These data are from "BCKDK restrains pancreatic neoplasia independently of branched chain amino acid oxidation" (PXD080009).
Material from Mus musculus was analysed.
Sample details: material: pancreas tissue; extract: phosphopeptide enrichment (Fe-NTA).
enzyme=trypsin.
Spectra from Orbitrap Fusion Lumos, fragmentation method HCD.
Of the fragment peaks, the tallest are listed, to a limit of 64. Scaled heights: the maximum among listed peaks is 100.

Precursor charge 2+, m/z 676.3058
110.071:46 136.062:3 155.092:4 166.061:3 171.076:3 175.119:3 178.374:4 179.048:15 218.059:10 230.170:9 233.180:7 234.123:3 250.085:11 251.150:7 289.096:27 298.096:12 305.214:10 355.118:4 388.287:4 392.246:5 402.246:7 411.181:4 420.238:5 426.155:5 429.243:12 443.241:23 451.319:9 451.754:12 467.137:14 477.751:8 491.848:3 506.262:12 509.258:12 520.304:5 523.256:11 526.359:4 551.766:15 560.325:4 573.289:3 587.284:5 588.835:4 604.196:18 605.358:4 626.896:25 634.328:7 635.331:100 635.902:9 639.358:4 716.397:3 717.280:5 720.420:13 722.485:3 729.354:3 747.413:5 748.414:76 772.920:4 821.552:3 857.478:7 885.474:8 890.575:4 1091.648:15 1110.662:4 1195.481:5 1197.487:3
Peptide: [TMTpro]-SQDLHC[Carbamidomethyl]GAC[Carbamidomethyl] (prob. 0.99)
PTMs: a TMTpro tag on the N-terminus, carbamidomethylation on C6 and carbamidomethylation on C9
Mass error: -0.8 ppm
Share of listed intensity explained: 66%
Protein match: Protein canopy homolog 2 (Cnpy2, Q9QXT0)
Taxon: Mus musculus
Neutral mass: 1350.597 Da
Annotated peaks: 110.071 = imm(H), 179.048 = y1, 218.059 = int C[Carbamidomethyl]G, 250.085 = y2, 251.150 = int LH, 289.096 = y3-H2O, 298.096 = int HC[Carbamidomethyl], 305.214 = tag ion, 355.118 = int HC[Carbamidomethyl]G, 392.246 = b1, 411.181 = int LHC[Carbamidomethyl], 426.155 = int HC[Carbamidomethyl]GA, 443.241 = b5++, 467.137 = y4, 520.304 = b2, 523.256 = b6++, 551.766 = b7++, 587.284 = b8++, 604.196 = y5, 635.331 = b3, 717.280 = y6, 720.420 = a4, 748.414 = b4, 857.478 = a5, 885.474 = b5